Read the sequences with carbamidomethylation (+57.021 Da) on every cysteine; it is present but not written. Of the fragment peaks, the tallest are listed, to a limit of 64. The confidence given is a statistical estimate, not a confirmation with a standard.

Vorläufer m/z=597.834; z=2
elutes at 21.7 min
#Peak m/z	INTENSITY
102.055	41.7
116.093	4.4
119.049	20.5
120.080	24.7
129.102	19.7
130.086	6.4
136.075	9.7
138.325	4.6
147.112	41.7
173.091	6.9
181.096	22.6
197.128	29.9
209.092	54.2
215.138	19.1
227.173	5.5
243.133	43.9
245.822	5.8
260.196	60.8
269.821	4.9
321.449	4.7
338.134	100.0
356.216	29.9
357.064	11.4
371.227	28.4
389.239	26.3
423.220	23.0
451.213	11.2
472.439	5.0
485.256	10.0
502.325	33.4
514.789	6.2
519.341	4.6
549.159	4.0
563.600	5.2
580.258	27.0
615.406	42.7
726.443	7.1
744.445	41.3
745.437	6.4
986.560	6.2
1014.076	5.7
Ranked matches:
* (-17.03)-QPELEILEIK: 99%
Formula: C55H91N11O18 | Calculated mass: 1193.6544 Da | Bonds covered: 8 of 9 | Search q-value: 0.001 | From protein: DNA-directed RNA polymerase II subunit rpb3 (polr2c, Q54DH7) | Position in protein: 11-20 | Observed mass: 1193.653 Da | Residues whose order the peaks leave open: Q1-P2
Ions assigned: 147.11 [y1 +K] | 260.20 [y2 +I] | 389.24 [y3 +E] | 502.33 [y4 +L] | 615.41 [y5 +I] | 744.45 [y6 +E] | 209.09 [b2 +(-17.03)-QP] | 338.13 [b3 +E] | 451.21 [b4 +L] | 580.26 [b5 +E] | 129.10 [y1-H2O] | 130.09 [y1-NH3] | 371.23 [y3-H2O] | 726.44 [y6-H2O] | 181.10 [a2] | 423.22 [a4] | 215.14 [int EL-CO] | 227.17 [int IL] | 243.13 [int EL] | 356.22 [int LEI] | 485.26 [int ELEI] | 102.06 [E immonium]

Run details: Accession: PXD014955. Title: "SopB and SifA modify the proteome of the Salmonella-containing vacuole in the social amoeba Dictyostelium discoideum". The study's record names Dictyostelium discoideum and Salmonella enterica subsp. enterica serovar Typhimurium str. 14028S. The digestion used trypsin. Spectra from Q Exactive, fragmentation method HCD.